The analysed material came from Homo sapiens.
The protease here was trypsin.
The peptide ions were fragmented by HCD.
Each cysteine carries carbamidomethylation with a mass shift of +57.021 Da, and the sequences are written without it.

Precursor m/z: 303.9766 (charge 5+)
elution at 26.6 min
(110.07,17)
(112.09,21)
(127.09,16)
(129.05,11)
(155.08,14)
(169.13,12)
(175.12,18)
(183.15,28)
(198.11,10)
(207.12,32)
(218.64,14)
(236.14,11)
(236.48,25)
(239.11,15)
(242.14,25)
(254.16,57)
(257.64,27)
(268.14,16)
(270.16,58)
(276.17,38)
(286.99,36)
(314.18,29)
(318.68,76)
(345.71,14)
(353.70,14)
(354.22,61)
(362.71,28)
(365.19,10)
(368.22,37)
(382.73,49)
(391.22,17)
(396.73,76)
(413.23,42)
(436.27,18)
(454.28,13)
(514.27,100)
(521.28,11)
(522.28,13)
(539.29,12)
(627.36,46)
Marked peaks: 514.27 = y4, 318.68 = b5²⁺, 396.73 = b7²⁺, 270.16 = b4²⁺, 254.16 = b2, 627.36 = y5, 413.23 = y3, 276.17 = y2, 368.22 = b6²⁺, 207.12 = y3²⁺, 314.18 = y5²⁺, 362.71 = y6²⁺, 257.64 = y4²⁺, 242.14 = y6³⁺, 112.09 = Imm-R-NH3, 175.12 = y1, 110.07 = Imm-H, 391.22 = y7²⁺, 127.09 = int. GP-CO, 239.11 = int. TH, 353.70 = y6-H2O²⁺, 155.08 = int. GP, 198.11 = y3-H2O²⁺, 365.19 = b3-H2O
Proposed sequence: RPERPVGPLTHTR [confident, 99%]
Modified residues: none
Elemental formula: C65H110N24O18
Precursor error: +2.4 ppm
Intensity explained: 71%
Neutral mass: 1514.847 Da